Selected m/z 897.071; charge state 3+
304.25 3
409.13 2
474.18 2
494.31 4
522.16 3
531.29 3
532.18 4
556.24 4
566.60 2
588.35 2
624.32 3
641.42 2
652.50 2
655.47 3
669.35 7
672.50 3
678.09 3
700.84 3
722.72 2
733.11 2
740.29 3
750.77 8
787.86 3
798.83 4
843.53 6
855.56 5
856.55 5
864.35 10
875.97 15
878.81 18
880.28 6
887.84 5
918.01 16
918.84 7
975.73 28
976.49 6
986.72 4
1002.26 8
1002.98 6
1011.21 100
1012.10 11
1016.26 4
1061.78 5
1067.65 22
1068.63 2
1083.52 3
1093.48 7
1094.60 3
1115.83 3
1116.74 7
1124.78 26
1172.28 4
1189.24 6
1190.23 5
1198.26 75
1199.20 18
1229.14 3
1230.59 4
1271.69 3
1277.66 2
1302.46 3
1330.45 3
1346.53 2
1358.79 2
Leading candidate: FM[+15.9949]FNIADGGFTELHSLW[+31.9898]QNEER (leaning)
Peak labels: y(2) at 304.25, b(4) at 556.24, b(5) at 669.35, b(6) at 740.29, b(7) at 855.56, y(15)^2 at 918.01, y(16)^2 at 975.73, y(17)^2 at 1011.21, y(18)^2 at 1067.65, y(8) at 1093.48, y(8) isotope at 1094.60, y(19)^2 at 1124.78, y(20)^2 at 1198.26, y(9) at 1230.59, y(21)^2 at 1271.69, b(12) at 1346.53

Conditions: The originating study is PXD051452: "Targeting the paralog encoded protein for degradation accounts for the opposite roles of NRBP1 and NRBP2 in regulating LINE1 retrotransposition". Sample from Homo sapiens. Sample details: strain: MCF-7; material: cells; extract: immunoprecipitate, in-gel trypsin digest. Proteins were proteolysed with trypsin. The fragment scans are low resolution (about ±0.5 m/z).